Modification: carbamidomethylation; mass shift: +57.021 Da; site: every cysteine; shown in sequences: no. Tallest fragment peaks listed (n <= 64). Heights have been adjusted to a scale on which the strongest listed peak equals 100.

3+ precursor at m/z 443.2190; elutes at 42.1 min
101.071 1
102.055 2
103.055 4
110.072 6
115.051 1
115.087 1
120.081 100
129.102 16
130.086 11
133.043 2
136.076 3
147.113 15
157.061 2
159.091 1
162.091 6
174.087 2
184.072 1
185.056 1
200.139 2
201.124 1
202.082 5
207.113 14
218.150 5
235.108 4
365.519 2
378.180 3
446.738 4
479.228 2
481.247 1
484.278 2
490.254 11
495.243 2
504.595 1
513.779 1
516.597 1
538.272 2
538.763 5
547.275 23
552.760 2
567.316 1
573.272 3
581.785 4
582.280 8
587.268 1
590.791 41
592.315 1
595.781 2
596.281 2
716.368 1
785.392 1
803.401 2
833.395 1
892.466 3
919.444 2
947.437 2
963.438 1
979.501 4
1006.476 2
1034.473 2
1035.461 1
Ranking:
1) FSNSGSRITCAK (confidence 99%)
Modifications: only the fixed ones
Monoisotopic mass: 1326.6350 Da
Mass error: +0.1 ppm
Bond coverage: 9 of 11
Protein's organism: Homo sapiens
Residues the ladder does not order: G5-R7
Assigned peaks: {"imm(F)": 120.081, "y1-H2O": 129.102, "y1-NH3": 130.086, "imm(C(cam))": 133.043, "y1": 147.113, "int SN-CO": 174.087, "int SN-H2O": 184.072, "y2-H2O": 200.139, "y2-NH3": 201.124, "int SN": 202.082, "a2": 207.113, "y2": 218.150, "b2": 235.108, "y3": 378.180, "y8²⁺": 446.738, "y4": 479.228, "y9-H2O²⁺": 481.247, "y9²⁺": 490.254, "y10-H2O²⁺": 538.272, "y10-NH3²⁺": 538.763, "y10²⁺": 547.275, "y11-H2O²⁺": 581.785, "y11-NH3²⁺": 582.280, "y11²⁺": 590.791, "y5": 592.315, "y8": 892.466, "y9": 979.501}

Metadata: The material is from Homo sapiens. Experimental condition: method: Q Exactive, LC-MS/MS. Proteins were digested with trypsin. Precursor fragmentation: HCD.